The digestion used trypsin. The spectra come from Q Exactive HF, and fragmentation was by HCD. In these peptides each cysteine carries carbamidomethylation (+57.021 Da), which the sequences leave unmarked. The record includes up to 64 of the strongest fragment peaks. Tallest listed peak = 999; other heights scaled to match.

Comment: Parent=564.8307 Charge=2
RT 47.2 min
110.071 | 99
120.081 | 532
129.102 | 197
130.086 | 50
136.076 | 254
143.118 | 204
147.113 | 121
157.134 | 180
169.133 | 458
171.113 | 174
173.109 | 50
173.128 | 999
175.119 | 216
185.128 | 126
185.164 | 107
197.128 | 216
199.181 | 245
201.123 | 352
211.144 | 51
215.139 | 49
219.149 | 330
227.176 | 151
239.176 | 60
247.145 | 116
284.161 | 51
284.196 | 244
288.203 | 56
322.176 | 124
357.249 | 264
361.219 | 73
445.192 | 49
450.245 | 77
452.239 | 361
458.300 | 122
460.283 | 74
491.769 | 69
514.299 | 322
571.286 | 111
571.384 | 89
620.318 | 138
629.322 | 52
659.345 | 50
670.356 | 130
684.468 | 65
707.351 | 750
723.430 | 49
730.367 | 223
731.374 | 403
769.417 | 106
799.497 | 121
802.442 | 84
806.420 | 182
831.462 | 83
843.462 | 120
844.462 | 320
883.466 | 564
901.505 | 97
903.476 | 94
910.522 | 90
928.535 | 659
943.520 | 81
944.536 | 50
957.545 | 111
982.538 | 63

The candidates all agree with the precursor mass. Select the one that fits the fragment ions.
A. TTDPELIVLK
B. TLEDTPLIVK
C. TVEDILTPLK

Selected: C, TVEDILTPLK. Number of matched b and y ions: 3 for A, 5 for B and 11 for C.

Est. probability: 99%
Peak identities: 129.102 [y(1)-H2O], 130.086 [y(1)-NH3], 147.113 [y(1)], 173.128 [a(2)], 201.123 [b(2)], 357.249 [y(3)], 445.192 [b(4)], 458.300 [y(4)], 514.299 [y(9)^2+], 571.384 [y(5)], 684.468 [y(6)], 799.497 [y(7)], 910.522 [y(8)-H2O], 928.535 [y(8)], 982.538 [b(9)]